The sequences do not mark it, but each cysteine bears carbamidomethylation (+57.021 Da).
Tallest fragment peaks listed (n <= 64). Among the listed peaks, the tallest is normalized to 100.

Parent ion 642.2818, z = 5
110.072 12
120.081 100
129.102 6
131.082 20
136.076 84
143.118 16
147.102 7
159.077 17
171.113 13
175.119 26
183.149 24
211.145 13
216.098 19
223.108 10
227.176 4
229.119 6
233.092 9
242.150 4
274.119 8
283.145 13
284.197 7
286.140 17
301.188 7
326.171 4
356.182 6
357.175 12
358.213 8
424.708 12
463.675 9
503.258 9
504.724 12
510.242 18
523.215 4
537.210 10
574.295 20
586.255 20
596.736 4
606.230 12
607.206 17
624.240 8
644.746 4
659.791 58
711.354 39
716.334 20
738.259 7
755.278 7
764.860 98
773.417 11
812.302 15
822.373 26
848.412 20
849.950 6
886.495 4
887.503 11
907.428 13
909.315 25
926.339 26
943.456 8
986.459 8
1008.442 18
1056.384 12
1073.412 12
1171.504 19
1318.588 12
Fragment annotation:
120.081 imm(F)
764.860 y12++
136.076 imm(Y)
659.791 y10++
711.354 y6+
175.119 y1+
926.339 b9+
822.373 y13++
909.315 b9-NH3+
183.149 internal-PL-CO
131.082 internal-SA-CO
574.295 y5+
716.334 y11++
586.255 y9++
848.412 y7+
216.098 internal-SAG
1171.504 y9+
510.242 y12+++
1008.442 y8+
159.077 internal-SA
607.206 b6-NH3+
286.140 internal-GLD
143.118 internal-GL-CO
812.302 b8+
171.113 internal-GL
211.145 internal-PL
907.428 y15++
606.230 b6-H2O+
110.072 imm(H)
357.175 internal-AGLD
1073.412 b10+
424.708 y7++
1056.384 b10-NH3+
504.724 y8++
537.210 b10++
503.258 y4+
463.675 b9++
986.459 y17++
624.240 b6+
358.213 internal-PLF
755.278 b7+
356.182 y6++
229.119 internal-LD
242.150 internal-AGL
326.171 internal-LDP
Putative peptide: QGHGEDMGNFYSAGLDPLFYCHHANVDR
Posterior probability: 0.99
Modified residues: only the fixed ones
Chemical formula: C139H195N41O44S2
Monoisotopic mass: 3206.3723 Da
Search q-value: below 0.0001
Precursor neutral mass: 3206.373 Da

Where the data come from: Organism of origin: Solanum lycopersicum. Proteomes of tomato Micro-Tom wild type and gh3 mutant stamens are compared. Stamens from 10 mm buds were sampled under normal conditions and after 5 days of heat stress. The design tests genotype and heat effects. Sample conditions: strain: Micro-Tom; material: stamens from 10 mm floral buds. The protease here was trypsin. MS/MS acquired on Q Exactive.